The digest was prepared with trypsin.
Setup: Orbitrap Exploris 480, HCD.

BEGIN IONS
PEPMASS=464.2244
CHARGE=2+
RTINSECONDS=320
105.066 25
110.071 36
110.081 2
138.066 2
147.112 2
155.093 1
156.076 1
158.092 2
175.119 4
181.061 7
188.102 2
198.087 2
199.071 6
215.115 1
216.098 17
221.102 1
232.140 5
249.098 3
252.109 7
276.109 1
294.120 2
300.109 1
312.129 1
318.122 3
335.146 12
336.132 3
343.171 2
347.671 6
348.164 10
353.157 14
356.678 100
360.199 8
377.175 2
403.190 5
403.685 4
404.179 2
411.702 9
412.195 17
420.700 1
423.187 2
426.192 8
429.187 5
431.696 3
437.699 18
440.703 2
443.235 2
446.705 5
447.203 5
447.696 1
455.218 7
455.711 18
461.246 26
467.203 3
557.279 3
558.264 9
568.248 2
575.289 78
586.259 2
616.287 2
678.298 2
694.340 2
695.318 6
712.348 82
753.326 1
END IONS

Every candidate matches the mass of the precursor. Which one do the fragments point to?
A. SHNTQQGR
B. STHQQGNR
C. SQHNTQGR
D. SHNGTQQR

Choice C, SQHNTQGR. b and y ions that find a matching peak: 6 for A, 3 for B, 12 for C and 3 for D.

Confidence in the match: 99%
Explained peaks: 110.071 Imm-H; 158.092 y1-17; 175.119 y1; 188.102 a2; 198.087 b2-18; 199.071 b2-17; 215.115 y2-17; 216.098 b2; 232.140 y2; 252.109 internal-HN; 335.146 b3-18; 336.132 b3-17; 343.171 y3-17; 347.671 y6-18^2; 348.164 y6-17^2; 353.157 b3; 356.678 y6^2; 360.199 y3; 411.702 y7-18^2; 412.195 y7-17^2; 443.235 y4-18; 455.218 parent-18^2; 455.711 parent-17^2; 461.246 y4; 467.203 b4; 557.279 y5-18; 558.264 y5-17; 568.248 b5; 575.289 y5; 678.298 b6-18; 694.340 y6-18; 695.318 y6-17; 712.348 y6; 753.326 b7